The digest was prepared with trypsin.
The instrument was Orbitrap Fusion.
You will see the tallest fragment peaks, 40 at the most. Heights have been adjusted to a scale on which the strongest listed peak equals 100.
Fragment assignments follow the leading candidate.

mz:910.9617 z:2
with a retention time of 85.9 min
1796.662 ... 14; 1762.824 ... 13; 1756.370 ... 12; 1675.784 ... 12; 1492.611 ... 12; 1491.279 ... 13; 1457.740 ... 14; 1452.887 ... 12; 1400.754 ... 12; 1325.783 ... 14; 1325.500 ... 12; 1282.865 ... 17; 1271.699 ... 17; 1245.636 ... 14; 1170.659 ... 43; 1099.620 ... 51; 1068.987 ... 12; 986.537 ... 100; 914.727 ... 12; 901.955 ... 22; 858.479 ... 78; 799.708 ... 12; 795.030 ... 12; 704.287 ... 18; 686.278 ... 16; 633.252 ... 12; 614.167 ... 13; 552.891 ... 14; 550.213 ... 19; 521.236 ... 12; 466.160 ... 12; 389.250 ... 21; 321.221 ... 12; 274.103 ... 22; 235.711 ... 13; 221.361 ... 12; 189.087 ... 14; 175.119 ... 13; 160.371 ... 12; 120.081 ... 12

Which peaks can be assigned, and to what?
175.119 (y1 +R), 389.250 (y3 +TL), 858.479 (y8), 986.537 (y9 +Q), 1099.620 (y10 +I), 1170.659 (y11 +A), 1271.699 (y12 +T), 1400.754 (y13 +E), 274.103 (b3 +SEG), 550.213 (b5 +FE), 633.252 (b6-H2O), 704.287 (b7-H2O), 189.087 (a2), 901.955 (precursor-H2O 2+), 120.081 (immonium F)

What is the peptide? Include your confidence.
#1 SEGFETAIQGGNLQTLR: confident

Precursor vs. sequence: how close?
The theoretical m/z is 910.9605, which gives an error of +1.3 ppm.

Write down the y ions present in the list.
y1, y3, y8, y9, y10, y11, y12 and y13.

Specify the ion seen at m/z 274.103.
m/z: 274.103 | Ion: b3 | Description: the first 3 residues (SEG), charge 1+

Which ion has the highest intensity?
The peak at m/z 986.537 is assigned to y9, which represents the last 9 residues (QGGNLQTLR), charge 1+.